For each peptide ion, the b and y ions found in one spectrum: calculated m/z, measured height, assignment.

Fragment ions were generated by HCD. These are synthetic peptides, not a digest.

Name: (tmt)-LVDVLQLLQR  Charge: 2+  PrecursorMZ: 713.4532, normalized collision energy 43
175.12	57	y1+
303.18	12	y2+
343.25	59	b1+
416.26	11	y3+
442.32	21	b2+
529.35	11	y4+
557.35	100	b3+
656.42	75	b4+
657.40	21	y5+
769.50	45	b5+
770.49	22	y6+
869.56	65	y7+
897.56	44	b6+
984.58	19	y8+
1010.64	9	b7+
1083.65	20	y9+
1123.73	2	b8+

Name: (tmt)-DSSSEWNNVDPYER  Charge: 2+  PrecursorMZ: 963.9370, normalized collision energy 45
175.12	56	y1+
304.16	8	y2+
345.20	31	b1+
467.22	5	y3+
519.26	13	b3+
564.28	100	y4+
606.29	14	b4+
735.34	26	b5+
921.42	4	b6+
1035.46	4	b7+
1149.50	2	b8+

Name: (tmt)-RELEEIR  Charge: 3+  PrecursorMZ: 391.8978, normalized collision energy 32
175.12	53	y1+
193.64	16	b1++
258.16	16	b2++
288.20	100	y2+
314.70	4	b3++
379.22	46	b4++
417.25	37	y3+
443.75	100	b5++
500.29	19	b6++
546.29	39	y4+
659.37	18	y5+
788.41	6	y6+
886.48	10	b5+